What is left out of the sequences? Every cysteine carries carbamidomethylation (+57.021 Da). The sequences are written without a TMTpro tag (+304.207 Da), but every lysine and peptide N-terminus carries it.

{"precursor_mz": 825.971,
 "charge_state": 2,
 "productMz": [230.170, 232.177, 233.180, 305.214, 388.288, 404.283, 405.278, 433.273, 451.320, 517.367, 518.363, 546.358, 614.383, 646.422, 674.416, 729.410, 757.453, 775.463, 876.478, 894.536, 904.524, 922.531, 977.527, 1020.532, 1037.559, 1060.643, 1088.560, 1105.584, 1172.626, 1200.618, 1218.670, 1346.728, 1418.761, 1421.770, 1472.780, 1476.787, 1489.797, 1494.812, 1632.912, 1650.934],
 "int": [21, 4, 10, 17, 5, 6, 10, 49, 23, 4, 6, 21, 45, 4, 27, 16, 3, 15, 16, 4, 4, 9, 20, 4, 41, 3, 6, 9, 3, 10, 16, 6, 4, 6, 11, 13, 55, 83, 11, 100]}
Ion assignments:
451.320 y1
614.383 y2
729.410 y3
876.478 y4
977.527 y5
1105.584 y6
1218.670 y7
433.273 b1
546.358 b2
674.416 b3
775.463 b4
922.531 b5
1037.559 b6
1200.618 b7
1088.560 y6-NH3
757.453 b4-H2O
904.524 b5-H2O
1020.532 b6-NH3
405.278 a1
518.363 a2
646.422 a3
894.536 a5
1172.626 a7
1650.934 precursor
305.214 tag ion
Rank 1: QLQTFDYK (0.99)
Modifications: only the fixed ones; Monoisotopic mass: 1649.9274 Da; Share of listed intensity explained: 66%; Cleavages seen: 7 of 7; Source protein: Apolipoprotein B-100 (APOB, A0A9F3QUS3); Residues: 2378-2385; Species: Python bivittatus

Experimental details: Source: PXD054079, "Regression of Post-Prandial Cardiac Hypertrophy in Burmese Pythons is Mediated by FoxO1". The biological source of the sample is Python bivittatus. Recorded for this sample: material: heart ventricle tissue; mixed: pooled feeding timepoints (TMT multiplex). The proteins had been digested by trypsin. Tandem mass spectra were obtained on Q Exactive HF-X. Fragment peaks have been charge-reduced to 1+ wherever their charge could be determined.